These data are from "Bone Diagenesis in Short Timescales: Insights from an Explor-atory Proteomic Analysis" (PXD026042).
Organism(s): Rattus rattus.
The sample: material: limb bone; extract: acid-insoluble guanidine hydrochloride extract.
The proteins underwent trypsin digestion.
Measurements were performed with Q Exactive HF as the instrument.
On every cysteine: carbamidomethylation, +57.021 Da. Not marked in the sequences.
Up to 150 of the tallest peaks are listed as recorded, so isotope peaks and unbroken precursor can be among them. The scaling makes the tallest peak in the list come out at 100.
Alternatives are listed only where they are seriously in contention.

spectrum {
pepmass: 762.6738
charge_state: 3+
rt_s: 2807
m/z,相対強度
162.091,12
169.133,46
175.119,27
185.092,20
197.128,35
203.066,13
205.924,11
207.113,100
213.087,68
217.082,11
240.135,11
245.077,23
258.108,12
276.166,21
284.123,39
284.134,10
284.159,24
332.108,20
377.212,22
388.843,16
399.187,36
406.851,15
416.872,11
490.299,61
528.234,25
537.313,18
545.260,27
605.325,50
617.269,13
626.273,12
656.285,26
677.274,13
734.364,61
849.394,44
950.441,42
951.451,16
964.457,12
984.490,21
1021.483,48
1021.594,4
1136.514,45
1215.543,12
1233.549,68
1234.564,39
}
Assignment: SFPVSDEQYPDATDEDLTSR[+14.0157] (medium)
Observed mass: 2285.000 Da
Fragment matches: 169.133 int(PV-CO); 185.092 int(PD-CO); 197.128 int(PV); 203.066 int(SD); 207.113 a2; 213.087 int(PD); 217.082 int(TD); 245.077 int(DE); 258.108 int(EQ); 276.166 y2; 284.123 int(PDA); 284.159 int(PVS); 332.108 int(SDE); 377.212 y3; 399.187 int(PVSD); 490.299 y4; 605.325 y5; 656.285 int(PVSDEQ); 734.364 y6; 849.394 y7; 950.441 y8; 951.451 y8 iso1; 1021.483 y9; 1136.514 y10; 1215.543 y11-H2O; 1233.549 y11